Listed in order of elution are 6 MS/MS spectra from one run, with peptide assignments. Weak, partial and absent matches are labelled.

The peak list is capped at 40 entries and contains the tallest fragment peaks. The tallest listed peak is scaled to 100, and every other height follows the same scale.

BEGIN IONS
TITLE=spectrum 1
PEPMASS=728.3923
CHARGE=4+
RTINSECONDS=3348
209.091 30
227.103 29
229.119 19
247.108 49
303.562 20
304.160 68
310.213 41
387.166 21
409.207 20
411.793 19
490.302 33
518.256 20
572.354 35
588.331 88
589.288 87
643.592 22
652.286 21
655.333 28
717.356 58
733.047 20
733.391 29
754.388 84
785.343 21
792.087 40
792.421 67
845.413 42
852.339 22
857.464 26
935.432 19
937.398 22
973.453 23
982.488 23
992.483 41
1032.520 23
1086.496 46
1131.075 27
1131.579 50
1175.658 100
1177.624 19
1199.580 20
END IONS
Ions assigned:
209.091	b2-H2O
227.103	b2
310.213	internal IPV
572.354	y5
588.331	y10 2+
655.333	y17 3+
754.388	b13 2+
792.087	y21 3+
792.421	y21 3+ 13C
857.464	y23 3+
982.488	y17 2+
1131.075	y20 2+
1131.579	y20 2+ 13C
1175.658	y10
Top hit: EPIPVLPTVHYNM[Oxidation]GGIPTNYKGQVLR at M+1
Posterior probability: 85%
Not ruled out: something unlisted, 15%
Mods: oxidation on M13
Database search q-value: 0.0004
Species: Bos taurus

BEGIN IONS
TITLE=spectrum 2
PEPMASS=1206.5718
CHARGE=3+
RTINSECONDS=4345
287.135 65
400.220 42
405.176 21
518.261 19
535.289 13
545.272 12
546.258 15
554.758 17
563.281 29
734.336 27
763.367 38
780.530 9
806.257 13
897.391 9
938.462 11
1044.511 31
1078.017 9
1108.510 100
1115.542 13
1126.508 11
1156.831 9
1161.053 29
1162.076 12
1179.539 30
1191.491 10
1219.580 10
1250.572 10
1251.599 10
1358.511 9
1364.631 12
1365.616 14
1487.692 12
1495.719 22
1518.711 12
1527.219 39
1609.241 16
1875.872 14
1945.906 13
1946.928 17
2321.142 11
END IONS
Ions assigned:
287.135	b3
400.220	b4
405.176	internal FQE
535.289	a5
545.272	b5-H2O
546.258	b5-NH3
554.758	y9 2+
563.281	b5
763.367	y6
1044.511	y9-CH4SO
1108.510	y9
1115.542	y10-CH4SO
1161.053	y21 2+
1179.539	y10
1219.580	b23 2+
1250.572	y11
1365.616	y12
1518.711	y28-H2O 2+
1609.241	y29 2+
Top hit: TGQLYPFSLSSDPHSATFTLTN[Deamidated]AAPM[Oxidation]TPSFQER at M+1
Posterior probability: 80%
Not ruled out: TGQLYPFSLSSDPHSATFTLTNAAPM[Oxidation]TPSFQER at M+2, 5%
The extra dalton could be deamidation or an isotope peak.
Species: Bos taurus

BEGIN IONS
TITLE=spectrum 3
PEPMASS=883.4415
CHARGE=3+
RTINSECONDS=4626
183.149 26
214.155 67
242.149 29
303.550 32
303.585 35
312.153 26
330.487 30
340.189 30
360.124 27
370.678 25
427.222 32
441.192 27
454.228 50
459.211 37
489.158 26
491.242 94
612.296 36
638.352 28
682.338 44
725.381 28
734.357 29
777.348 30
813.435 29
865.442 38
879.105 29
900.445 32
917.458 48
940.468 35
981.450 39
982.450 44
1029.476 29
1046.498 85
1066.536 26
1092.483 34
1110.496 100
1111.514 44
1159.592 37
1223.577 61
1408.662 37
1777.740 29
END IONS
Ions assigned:
214.155	a2
242.149	b2
312.153	b3-NH3
454.228	internal PLEN
491.242	y4
612.296	y10 2+
638.352	internal PLENAI
682.338	b6-H2O
813.435	b7
917.458	y8-CH4SO
981.450	y8
982.450	y8 13C
1046.498	y9-CH4SO
1092.483	y9-H2O
1110.496	y9
1223.577	y10
1408.662	y12
Top hit: QISIEEISPLENAIETM[Oxidation]ELTNEK at M+1
Posterior probability: 90%
Mods: oxidation on M17
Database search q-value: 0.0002
Species: Bos taurus

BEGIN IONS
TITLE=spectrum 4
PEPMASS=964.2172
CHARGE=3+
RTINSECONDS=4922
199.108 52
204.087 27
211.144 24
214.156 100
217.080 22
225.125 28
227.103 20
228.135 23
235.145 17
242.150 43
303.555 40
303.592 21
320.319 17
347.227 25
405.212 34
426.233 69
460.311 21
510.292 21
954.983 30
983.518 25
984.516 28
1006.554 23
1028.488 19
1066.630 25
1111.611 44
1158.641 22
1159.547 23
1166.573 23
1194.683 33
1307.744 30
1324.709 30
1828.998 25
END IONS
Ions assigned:
199.108	internal PT
211.144	internal LP
214.156	a2
225.125	b2-NH3
228.135	internal LN
242.150	b2
347.227	y3
405.212	internal YLQ
426.233	internal PTLN
460.311	y4
510.292	internal PILAD
1006.554	y17 2+
1066.630	y9
1111.611	y19 2+
1158.641	b11-H2O
1194.683	y10
1307.744	y11
Top hit: QLPTLNPILADIEYLQDQHLLLTVK at M+2
Posterior probability: 85%
Not ruled out: something unlisted, 15%
Mods: none
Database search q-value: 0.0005
Species: Bos taurus

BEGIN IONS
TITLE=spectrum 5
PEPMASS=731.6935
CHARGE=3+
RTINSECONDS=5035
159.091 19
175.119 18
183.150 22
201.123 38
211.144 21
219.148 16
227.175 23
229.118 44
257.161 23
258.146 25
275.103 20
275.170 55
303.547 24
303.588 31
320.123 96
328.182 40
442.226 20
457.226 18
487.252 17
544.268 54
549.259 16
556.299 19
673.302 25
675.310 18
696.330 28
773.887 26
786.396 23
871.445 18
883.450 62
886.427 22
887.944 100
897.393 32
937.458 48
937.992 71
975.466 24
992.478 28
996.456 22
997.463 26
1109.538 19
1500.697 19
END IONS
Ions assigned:
183.150	internal PL-CO
201.123	internal DI-CO
211.144	internal PL
229.118	internal DI
257.161	y2-H2O
258.146	y2-NH3
275.170	y2
320.123	b3
442.226	y8 2+
487.252	y4
544.268	y5
673.302	y6
773.887	y14 2+
786.396	y7
883.450	y8
887.944	y16 2+
897.393	b8
996.456	b9
997.463	b9 13C
1109.538	b10
Top hit: DGFVDIVEVLNSPLEGPDQK, carrying a sodium ion in place of a proton (+21.982 Da) at an undetermined site
Posterior probability: 90%
Species: Bos taurus

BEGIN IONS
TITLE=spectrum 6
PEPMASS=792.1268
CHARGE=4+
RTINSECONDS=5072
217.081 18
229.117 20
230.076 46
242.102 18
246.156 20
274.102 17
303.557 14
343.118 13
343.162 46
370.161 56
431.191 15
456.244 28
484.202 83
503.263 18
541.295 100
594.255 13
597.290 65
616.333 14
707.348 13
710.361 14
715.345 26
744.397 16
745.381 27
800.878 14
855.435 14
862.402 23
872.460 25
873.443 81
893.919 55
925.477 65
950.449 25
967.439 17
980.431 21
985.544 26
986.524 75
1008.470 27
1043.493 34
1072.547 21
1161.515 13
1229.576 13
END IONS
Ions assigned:
274.102	internal SEG
343.162	internal GVAD
541.295	y5
707.348	b6
715.345	y6
800.878	y13 2+
893.919	y15 2+
925.477	y8
950.449	y16 2+
980.431	b9
1043.493	y18 2+
1072.547	y9
1229.576	y22 2+
Top hit: ALIDMYSEGVADLGEMIM[Oxidation]HFPLC[Propionamide]PPAEK at M+1
Posterior probability: 55%
Not ruled out: ALIDMYSEGVADLGEM[Oxidation]IMHFPLC[Propionamide]PPAEK at M+1, 30%
The fragments leave the site open.
Species: Bos taurus

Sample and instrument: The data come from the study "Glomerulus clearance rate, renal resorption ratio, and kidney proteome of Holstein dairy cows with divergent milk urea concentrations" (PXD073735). Sample origin: Bos taurus. Recorded for this sample: strain: German Holstein; material: kidney cortex and medulla; medium: total mixed ration, 15% crude protein. The digesting enzyme was trypsin. MS used: Q Exactive HF.